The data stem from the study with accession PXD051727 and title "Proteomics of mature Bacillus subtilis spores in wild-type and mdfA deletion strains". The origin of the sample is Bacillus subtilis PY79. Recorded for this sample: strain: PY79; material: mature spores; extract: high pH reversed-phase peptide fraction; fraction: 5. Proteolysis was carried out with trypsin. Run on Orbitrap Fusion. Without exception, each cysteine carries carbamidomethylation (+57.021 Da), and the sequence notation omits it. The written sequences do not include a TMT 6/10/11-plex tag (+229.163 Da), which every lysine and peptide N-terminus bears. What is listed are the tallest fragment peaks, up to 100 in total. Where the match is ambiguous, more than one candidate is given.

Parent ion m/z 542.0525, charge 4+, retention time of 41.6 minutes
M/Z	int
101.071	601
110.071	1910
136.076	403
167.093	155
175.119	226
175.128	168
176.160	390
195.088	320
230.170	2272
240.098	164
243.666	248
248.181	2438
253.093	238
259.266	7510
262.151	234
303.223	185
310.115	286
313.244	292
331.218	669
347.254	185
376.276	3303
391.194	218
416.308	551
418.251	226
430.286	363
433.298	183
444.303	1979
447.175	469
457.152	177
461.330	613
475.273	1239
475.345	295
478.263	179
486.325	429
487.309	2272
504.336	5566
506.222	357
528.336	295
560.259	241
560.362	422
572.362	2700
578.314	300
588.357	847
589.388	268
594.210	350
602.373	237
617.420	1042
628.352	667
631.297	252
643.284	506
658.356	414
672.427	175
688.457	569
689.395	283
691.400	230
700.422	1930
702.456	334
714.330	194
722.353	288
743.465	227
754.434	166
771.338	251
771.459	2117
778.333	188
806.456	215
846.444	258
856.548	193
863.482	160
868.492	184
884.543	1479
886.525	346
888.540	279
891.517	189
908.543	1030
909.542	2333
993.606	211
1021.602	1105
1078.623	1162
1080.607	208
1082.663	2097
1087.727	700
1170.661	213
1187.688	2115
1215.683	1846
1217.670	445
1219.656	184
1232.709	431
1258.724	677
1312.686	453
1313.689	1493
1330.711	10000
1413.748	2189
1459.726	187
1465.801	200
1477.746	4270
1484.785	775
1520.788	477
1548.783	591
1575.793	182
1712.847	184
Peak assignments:
- 1330.711: b(10)
- 504.336: y(2)
- 1477.746: b(11)
- 376.276: y(1)
- 572.362: b(3)
- 230.170: cleaved tag
- 487.309: y(2)-NH3
- 1413.748: b(11)-CH4SO
- 771.459: b(5)
- 1187.688: a(9)
- 444.303: b(2)
- 700.422: b(4)
- 110.071: Imm-H
- 1215.683: b(9)
- 1313.689: b(10)-NH3
- 884.543: b(6)
- 1078.623: b(8)
- 1021.602: b(7)
- 617.420: y(3)
- 1484.785: b(12)-CH4SO
- 331.218: b(1)
- 101.071: Imm-Q
- 1548.783: b(12)
- 688.457: y(4)
- 416.308: a(2)
- 1520.788: a(12)
- 447.175: HGHD internal
- 1217.670: y(9)-CH4SO
- 486.325: y(2)-H2O
- 886.525: y(6)-CH4SO
- 195.088: HG internal
- 310.115: GHD internal
- 253.093: HD internal
- 743.465: a(5)
- 418.251: y(5)^2
- 993.606: a(7)
- 1080.607: y(8)-CH4SO
- 856.548: a(6)
- 1459.726: b(11)-H2O
- 303.223: a(1)
- 457.152: GHDM[+15.9949] internal
- 672.427: a(4)
- 754.434: b(5)-NH3
- 167.093: HG-CO internal
First choice: TIQQALHGHDM[+15.9949]AIQK (0.99)
PTMs: oxidation on M11; Molecular formula: C88[13C]8H159N25[15N]2O27S; Theoretical neutral mass: 2164.1829 Da; Precursor error: -0.9 ppm; Intensity explained: 65%; Bonds covered: 14 of 14; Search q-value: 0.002; Source protein: Uncharacterized protein YxeD (yxeD, P54943); Residues: 59-73; Observed mass: 2164.181 Da